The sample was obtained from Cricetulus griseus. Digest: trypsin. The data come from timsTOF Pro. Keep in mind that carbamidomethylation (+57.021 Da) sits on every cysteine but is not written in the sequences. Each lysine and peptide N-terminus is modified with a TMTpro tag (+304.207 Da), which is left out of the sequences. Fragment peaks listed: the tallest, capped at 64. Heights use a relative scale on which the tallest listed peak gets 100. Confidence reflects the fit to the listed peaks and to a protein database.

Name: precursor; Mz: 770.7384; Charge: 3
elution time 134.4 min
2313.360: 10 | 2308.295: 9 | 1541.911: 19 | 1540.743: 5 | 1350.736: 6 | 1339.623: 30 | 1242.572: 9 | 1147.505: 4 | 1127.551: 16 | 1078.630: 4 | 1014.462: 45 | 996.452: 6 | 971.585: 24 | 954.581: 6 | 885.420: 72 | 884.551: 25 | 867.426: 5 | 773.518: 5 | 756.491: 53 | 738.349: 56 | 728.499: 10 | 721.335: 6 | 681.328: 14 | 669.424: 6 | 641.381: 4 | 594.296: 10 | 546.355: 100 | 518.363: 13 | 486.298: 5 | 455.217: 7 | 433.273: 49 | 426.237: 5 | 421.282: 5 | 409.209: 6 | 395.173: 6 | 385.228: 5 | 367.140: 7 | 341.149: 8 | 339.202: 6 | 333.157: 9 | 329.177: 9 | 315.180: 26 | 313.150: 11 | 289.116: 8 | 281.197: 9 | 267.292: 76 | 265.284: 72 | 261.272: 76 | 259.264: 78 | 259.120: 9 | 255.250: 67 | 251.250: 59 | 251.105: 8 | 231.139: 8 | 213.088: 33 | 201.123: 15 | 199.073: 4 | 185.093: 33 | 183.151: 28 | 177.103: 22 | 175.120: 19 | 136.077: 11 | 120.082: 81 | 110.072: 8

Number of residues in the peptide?
Length: 18 residues.

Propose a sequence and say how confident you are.
1) QIPLQSPDLEFGSGFQSR	0.99

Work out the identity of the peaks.
- 120.082: Imm-F
- 175.120: y1
- 185.093: internal SP
- 213.088: internal PD
- 313.150: internal QSP
- 333.157: internal GFQ
- 339.202: internal PLQ
- 426.237: internal PLQS
- 433.273: b1
- 518.363: a2
- 546.355: b2
- 594.296: y5
- 681.328: y6
- 728.499: a4
- 738.349: y7
- 756.491: b4
- 884.551: b5
- 885.420: y8
- 971.585: b6
- 996.452: y9-H2O
- 1014.462: y9
- 1127.551: y10
- 1242.572: y11
- 1339.623: y12